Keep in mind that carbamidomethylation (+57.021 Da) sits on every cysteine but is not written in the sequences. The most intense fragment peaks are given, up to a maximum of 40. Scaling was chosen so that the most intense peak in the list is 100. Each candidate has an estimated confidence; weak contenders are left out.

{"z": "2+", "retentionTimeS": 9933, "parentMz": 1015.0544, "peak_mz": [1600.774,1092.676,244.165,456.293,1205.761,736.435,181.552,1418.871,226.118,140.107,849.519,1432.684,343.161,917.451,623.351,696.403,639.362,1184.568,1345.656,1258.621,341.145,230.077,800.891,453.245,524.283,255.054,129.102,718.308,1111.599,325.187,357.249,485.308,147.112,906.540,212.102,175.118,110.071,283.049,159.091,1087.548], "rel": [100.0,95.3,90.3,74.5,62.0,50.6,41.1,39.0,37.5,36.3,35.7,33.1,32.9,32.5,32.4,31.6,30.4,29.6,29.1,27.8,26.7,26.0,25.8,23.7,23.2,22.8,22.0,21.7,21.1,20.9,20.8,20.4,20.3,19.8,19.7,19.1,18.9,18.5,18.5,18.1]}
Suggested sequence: WGLAYTLLHNPTLQVFR
Confidence in the match: low, 60%
Other possibilities: LAELEGREQVARAAAAFAR, very low, 15%; something unlisted, very low, 25%
Another sequence also explains some of the peaks.
Assignments, assuming the first: {"Imm-H": 110.07, "Imm-W": 159.09, "y1": 175.12, "y9": 1111.60}
Probably mixed in: NDLSPASSGNAVYDFFIGR [z=2] - b2 230.08, b3 343.16, y5 639.36, y7 917.45, y11 1258.62, y12 1345.66, y13 1432.68, y15 1600.77

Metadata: Species listed for the study: Escherichia coli and Homo sapiens. Recorded for this sample: strain: A549; material: cells; treatment: 4% formaldehyde fixation; dose: 1 mM labeling reagent; time: 30 min labeling; medium: Ham's F-12K with 10% FBS. Digestion enzyme: trypsin. The fragmentation method was HCD, and the measurements were made on Orbitrap Eclipse.